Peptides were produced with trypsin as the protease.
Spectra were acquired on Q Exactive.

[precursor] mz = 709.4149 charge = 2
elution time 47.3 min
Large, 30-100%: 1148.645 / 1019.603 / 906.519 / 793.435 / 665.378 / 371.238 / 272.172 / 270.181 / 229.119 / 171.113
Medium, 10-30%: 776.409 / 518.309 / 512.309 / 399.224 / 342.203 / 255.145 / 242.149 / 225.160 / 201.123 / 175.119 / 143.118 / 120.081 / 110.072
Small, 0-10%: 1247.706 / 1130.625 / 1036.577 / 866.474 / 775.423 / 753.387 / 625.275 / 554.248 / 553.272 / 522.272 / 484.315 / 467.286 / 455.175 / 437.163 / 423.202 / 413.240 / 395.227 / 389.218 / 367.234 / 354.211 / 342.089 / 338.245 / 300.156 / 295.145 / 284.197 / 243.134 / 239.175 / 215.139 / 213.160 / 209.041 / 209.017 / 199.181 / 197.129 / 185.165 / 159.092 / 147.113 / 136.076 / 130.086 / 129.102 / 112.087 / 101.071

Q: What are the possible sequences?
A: GLVEILQFFVPR, 99%

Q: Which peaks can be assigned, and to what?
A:
immonium Q	101.07
immonium R-NH3	112.09
immonium F	120.08
a2	143.12
b2	171.11
y1	175.12
internal LV-CO	185.17
internal VP	197.13
internal VE-CO	201.12
internal LV	213.16
internal EI-CO	215.14
internal VE	229.12
internal LQ	242.15
internal EI	243.13
y2-NH3	255.15
b3	270.18
y2	272.17
internal FF	295.15
internal LVE	342.20
y3-NH3	354.21
y3	371.24
internal LQF	389.22
b4	399.22
internal QFF	423.20
a5	484.32
b5	512.31
y4	518.31
internal QFFV	522.27
y5	665.38
y6-NH3	776.41
y6	793.44
y7	906.52
y8	1019.60
y9	1148.65
y10	1247.71

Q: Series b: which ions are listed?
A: b2, b3, b4 and b5.

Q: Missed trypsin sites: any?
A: Zero missed sites.